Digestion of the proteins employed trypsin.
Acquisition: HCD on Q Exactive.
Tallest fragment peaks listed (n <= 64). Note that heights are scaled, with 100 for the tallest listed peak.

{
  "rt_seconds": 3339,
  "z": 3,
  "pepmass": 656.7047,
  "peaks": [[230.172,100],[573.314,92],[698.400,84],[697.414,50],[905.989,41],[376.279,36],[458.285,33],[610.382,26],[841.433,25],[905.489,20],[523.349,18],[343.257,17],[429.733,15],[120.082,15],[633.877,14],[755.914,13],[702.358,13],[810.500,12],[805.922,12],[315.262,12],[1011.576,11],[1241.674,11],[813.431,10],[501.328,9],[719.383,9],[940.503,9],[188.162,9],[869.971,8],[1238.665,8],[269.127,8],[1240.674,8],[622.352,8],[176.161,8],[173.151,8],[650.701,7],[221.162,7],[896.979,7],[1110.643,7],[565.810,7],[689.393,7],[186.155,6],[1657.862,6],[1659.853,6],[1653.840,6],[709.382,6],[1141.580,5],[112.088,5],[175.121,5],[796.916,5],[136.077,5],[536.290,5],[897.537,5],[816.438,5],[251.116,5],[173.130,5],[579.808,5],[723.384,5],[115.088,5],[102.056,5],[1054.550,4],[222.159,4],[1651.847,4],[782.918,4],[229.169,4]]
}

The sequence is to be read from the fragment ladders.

The precursor ion at m/z 656.7047 carries charge 3+, so its neutral mass is 1967.092 Da.

The y series goes from the C-terminus, and its starting value is water plus a proton (19.018):
y1 376.279: +357.261 = K(+229.16)
y2 523.349: +147.070 = F
y3 610.382: +87.033 = S
y4 697.414: +87.032 = S
y5 810.500: +113.086 = L/I
y6 897.537: +87.037 = S
y7 1011.576: +114.039 = N
y8 1110.643: +99.067 = V
Remaining mass between the last y ion and MH+: 857.46 = an unread stretch

The b series goes from the N-terminus, and its starting value is a proton (1.007):
b1 343.257: +342.250 = L/I with the terminal +229.16
b2 458.285: +115.028 = D
b3 573.314: +115.029 = D
b4 702.358: +129.044 = E

b 702.358 plus y 1110.643 differs from the neutral mass plus two protons by 156.11 = R

For the matched peptide, [TMT6plex]-LDDERVNSLSSFK[TMT6plex], the calculated mass is 1967.073 Da. Note that the steps do not separate L from I.

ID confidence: very strong, 99%
Fragment ions: 102.06: imm. E, 112.09: imm. R-NH3, 120.08: imm. F, 230.17: intact tag, 315.26: a1, 343.26: b1, 376.28: y1, 429.73: b5^2, 458.29: b2, 523.35: y2, 536.29: b7^2, 573.31: b3, 579.81: b8^2, 610.38: y3, 633.88: y9^2, 650.70: parent-H2O^3, 689.39: y10-H2O^2, 697.41: y4, 698.40: y10^2, 702.36: b4, 723.38: b11^2, 755.91: y11^2, 796.92: b12^2, 810.50: y5, 813.43: y12^2, 841.43: b5-NH3, 897.54: y6, 940.50: b6-NH3, 1011.58: y7, 1054.55: b7-NH3, 1110.64: y8, 1141.58: b8-NH3